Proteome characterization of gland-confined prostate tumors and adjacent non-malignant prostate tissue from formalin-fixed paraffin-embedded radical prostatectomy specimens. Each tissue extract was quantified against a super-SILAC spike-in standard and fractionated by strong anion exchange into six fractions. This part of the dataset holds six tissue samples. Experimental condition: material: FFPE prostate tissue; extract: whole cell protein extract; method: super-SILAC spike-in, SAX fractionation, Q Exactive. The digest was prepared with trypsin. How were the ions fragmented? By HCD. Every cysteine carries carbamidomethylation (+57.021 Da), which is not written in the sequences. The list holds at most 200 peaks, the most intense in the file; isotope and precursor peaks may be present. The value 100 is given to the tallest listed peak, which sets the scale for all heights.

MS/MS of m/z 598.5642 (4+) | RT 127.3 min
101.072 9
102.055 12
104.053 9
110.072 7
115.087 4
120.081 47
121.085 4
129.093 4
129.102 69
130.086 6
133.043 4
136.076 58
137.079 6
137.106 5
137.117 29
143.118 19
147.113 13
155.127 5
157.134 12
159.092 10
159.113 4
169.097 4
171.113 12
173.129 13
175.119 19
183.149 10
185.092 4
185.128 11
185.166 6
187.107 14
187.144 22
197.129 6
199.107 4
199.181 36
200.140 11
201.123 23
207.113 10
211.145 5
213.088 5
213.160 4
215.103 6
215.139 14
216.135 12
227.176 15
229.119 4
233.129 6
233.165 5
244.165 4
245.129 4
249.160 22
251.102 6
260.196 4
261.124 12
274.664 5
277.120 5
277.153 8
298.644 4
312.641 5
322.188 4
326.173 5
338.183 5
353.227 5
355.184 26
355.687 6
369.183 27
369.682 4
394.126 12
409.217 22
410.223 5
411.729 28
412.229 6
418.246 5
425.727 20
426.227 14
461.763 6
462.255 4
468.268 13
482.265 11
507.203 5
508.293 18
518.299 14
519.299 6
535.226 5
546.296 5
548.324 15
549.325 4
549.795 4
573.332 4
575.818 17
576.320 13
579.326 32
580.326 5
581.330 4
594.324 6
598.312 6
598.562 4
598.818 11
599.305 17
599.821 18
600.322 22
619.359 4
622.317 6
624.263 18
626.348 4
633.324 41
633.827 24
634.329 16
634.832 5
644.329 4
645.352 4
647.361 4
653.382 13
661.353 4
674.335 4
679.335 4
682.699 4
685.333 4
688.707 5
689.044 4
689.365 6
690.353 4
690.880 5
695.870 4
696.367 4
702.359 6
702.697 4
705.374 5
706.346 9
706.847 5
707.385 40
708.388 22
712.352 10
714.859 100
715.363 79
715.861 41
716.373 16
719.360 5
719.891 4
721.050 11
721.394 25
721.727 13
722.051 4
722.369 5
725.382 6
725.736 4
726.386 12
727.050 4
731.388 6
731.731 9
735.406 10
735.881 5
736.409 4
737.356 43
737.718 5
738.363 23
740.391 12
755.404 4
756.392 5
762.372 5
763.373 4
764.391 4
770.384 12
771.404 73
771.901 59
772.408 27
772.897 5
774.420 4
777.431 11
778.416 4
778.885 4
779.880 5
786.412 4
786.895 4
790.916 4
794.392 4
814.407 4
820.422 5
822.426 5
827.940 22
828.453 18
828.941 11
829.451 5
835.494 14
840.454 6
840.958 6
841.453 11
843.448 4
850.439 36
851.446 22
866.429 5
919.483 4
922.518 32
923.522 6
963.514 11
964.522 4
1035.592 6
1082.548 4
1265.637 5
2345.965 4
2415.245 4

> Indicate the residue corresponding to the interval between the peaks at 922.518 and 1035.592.
The interval measures 113.074 and matches leucine or isoleucine (L/I), residue mass 113.084.

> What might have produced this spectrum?
DN(deam)GKHALIIYDDLSKQAVAYR
How sure: 99%

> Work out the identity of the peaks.
y12(2+) = 714.859, y12(2+) 13C = 715.363, y13(2+) = 771.404, y13(2+) 13C = 771.901, imm(Y) = 136.076, b7 = 737.356, y12(2+) 13C2 = 715.861, y11(2+) = 633.324, y6 = 707.385, b8 = 850.439, int LI-CO = 199.181, y8 = 922.518, y5 = 579.326, y13(2+) 13C2 = 772.408, b7(2+) = 369.183, y11(2+) 13C = 633.827, b7 13C = 738.363, int LS = 201.123, y6 13C = 708.388, b8 13C = 851.446, y14(2+) = 827.940, int IY-CO = 249.160, y3 = 409.217, b8(2+) = 425.727, y1 = 175.119, int AV-CO = 143.118, y4 = 508.293, b6 = 624.263, y10(2+) = 575.818, y11(2+) 13C2 = 634.329, int LI = 227.176, y9(2+) = 518.299, b8(2+) 13C = 426.227, y7 = 835.494, y10(2+) 13C = 576.320, int LS-CO = 173.129, int AV = 171.113, int SK = 216.135, int YDD = 394.126, b14-NH3(2+) = 770.384, int AL-CO = 157.134, b9(2+) = 482.265, b9 = 963.514, precursor(4+) 13C = 598.818, y19(3+) = 721.050, int AL = 185.128, y12-NH3(2+) = 706.346, imm(Q) = 101.072, int IY = 277.153, imm(H) = 110.072, imm(Y) 13C = 137.079, y9 = 1035.592, y8 13C = 923.522, y8(2+) = 461.763, y11(2+) 13C3 = 634.832, y7(2+) = 418.246, y11 = 1265.637, y12-NH3(2+) 13C = 706.847, b5(2+) = 277.120, b6(2+) = 312.641, y2 = 338.183, y5 13C = 580.326, b7-H2O = 719.360, b5-H2O = 535.226, y3 13C = 410.223, y6-NH3 = 690.353, int HAL = 322.188, precursor(4+) = 598.562, b9 13C = 964.522, int DL = 229.119, b14(2+) = 778.885, y5 13C2 = 581.330, b7(2+) 13C = 369.682

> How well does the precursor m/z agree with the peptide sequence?
The calculated value is m/z 598.5630, and the resulting error is +2.0 ppm.

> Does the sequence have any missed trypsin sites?
No cut occurred after K4 and K15, so the count is 2.

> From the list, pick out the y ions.
y1, y2, y3, y4, y5, y6, y7, y8, y9, y10, y11, y12, y13, y14 and y19.